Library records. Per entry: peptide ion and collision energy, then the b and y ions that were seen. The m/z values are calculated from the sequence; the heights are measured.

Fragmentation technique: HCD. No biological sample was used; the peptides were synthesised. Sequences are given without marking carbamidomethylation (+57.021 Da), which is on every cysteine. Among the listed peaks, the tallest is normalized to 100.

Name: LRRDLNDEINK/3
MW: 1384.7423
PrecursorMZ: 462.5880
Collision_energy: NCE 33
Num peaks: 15
147.11 33 y1
261.16 10 y2
271.16 19 b4^2+
374.24 2 y3
384.73 5 b6^2+
442.24 100 b7^2+
503.28 2 y4
506.76 95 b8^2+
541.32 4 b4
563.30 18 b9^2+
618.31 3 y5
620.33 18 b10^2+
768.45 2 b6
883.47 3 b7
1012.52 2 b8

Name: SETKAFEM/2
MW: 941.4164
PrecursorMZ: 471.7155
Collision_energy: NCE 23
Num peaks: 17
150.06 59 y1
217.08 52 b2
279.10 6 y2
318.13 3 b3
332.67 1 b6^2+
363.68 1 y6^2+
397.19 11 b7^2+
426.17 2 y3
428.20 2 y7^2+
446.22 2 b4
497.21 2 y4
517.26 5 b5
625.30 9 y5
664.33 17 b6
726.35 100 y6
793.37 57 b7
855.39 3 y7

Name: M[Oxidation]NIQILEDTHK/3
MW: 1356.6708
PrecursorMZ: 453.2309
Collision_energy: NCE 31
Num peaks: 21
147.11 6 y1
193.11 3 y3^2+
250.63 2 y4^2+
262.09 28 b2
284.17 20 y2
315.15 3 y5^2+
371.69 15 y6^2+
375.17 62 b3
385.22 29 y3
428.23 4 y7^2+
492.26 2 y8^2+
500.25 35 y4
503.23 57 b4
548.80 1 y9^2+
605.82 1 y10^2+
616.31 26 b5
629.29 100 y5
729.40 1 b6
742.37 48 y6
855.46 12 y7
983.52 2 y8

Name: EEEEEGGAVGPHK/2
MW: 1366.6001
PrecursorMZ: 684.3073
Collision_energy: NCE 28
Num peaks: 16
147.11 18 y1
259.09 58 b2
381.22 13 y3
388.14 20 b3
438.25 54 y4
517.18 11 b4
537.31 13 y5
555.26 30 y11^2+
608.35 11 y6
619.79 13 y12^2+
665.37 21 y7
722.39 100 y8
851.44 55 y9
930.37 10 b9
980.48 53 y10
1109.52 23 y11

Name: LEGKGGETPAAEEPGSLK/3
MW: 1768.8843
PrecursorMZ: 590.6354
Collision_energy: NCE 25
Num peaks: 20
147.11 15 y1
243.13 16 b2
386.70 14 b8^2+
415.72 8 y8^2+
435.22 14 b9^2+
470.74 23 b10^2+
499.76 100 y10^2+
501.30 46 y5
506.26 22 b11^2+
570.78 14 b12^2+
630.35 23 y6
671.34 13 b7
759.39 36 y7
764.39 32 y16^2+
772.38 48 b8
828.91 24 y17^2+
830.43 60 y8
901.46 20 y9
940.47 12 b10
998.52 12 y10